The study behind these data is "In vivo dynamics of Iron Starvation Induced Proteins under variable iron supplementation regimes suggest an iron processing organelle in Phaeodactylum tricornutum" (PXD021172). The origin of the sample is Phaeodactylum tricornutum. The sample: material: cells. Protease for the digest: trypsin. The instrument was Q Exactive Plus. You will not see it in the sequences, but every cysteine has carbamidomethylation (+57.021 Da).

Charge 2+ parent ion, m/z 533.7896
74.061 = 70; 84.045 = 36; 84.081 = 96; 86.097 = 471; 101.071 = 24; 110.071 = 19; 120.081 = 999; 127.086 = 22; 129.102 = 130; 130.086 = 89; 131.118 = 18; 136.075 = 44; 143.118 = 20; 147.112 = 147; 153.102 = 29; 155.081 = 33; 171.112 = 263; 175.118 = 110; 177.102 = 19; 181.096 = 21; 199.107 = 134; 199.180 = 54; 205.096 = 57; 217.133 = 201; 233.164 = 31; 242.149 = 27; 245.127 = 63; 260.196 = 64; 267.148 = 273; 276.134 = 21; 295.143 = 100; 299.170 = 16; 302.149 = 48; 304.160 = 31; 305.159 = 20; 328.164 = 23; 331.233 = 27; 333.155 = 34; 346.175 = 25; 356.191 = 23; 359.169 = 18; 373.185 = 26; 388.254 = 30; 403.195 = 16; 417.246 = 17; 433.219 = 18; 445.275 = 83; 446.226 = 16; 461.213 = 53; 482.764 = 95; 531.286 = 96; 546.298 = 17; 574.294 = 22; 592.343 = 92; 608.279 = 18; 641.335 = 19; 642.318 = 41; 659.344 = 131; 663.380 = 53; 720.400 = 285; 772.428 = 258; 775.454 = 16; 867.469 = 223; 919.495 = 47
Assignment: FFLQNIER [99%]
Error: +3.7 ppm
Matched intensity: 48%
Ion assignments:
y(1) 175.118
y(2) 304.160
y(3) 417.246
y(4) 531.286
y(5) 659.344
y(6) 772.428
y(7) 919.495
b(2) 295.143
y(5)-H2O 641.335
y(5)-NH3 642.318
a(2) 267.148
int. LQ 242.149
int. LQN 356.191
imm E-H2O 84.045
imm L/I 86.097
imm Q 101.071
imm F 120.081
Probable second peptide in the scan: TPFGAFGGALK/2 at m/z 533.29, with y(1) 147.112, b(2) 199.107, y(2) 260.196, y(3) 331.233, b(3) 346.175, y(4) 388.254, b(4) 403.195, y(5) 445.275, y(6) 592.343, y(7) 663.380, y(8) 720.400, y(9) 867.469